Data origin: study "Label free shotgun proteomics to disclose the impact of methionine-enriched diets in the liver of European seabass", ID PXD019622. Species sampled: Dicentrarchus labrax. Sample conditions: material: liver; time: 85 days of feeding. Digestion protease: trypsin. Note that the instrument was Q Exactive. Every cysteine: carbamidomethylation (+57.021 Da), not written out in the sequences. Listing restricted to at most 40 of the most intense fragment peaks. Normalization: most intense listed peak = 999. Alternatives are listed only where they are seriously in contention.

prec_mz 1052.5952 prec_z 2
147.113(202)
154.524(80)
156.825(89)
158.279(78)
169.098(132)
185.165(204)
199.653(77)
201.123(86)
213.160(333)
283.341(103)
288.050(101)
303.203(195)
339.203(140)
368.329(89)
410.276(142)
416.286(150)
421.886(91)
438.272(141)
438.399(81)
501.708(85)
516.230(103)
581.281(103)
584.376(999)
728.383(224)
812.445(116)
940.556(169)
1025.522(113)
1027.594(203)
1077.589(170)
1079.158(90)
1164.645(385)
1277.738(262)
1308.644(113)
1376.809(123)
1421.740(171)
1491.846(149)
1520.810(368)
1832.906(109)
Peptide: VLVTAEDVLHSWAVPALGVK (confidence 0.99)
Modifications: none; Chemical formula: C98H158N24O27; Error: +1.4 ppm; Share of listed intensity explained: 65%; Order taken from the database: V1-L2, V3-D7, L9-H10, W12-A13, P15-A16, G18-V19
Fragment matches: 147.113 -> y1, 169.098 -> internal-PA, 185.165 -> a2, 201.123 -> internal-VT, 213.160 -> b2, 303.203 -> y3, 339.203 -> internal-AVPA, 416.286 -> y4, 438.272 -> internal-PALGV, 584.376 -> y6, 728.383 -> b7, 940.556 -> y9, 1027.594 -> y10, 1077.589 -> b10, 1277.738 -> y12, 1376.809 -> y13, 1421.740 -> b13, 1520.810 -> b14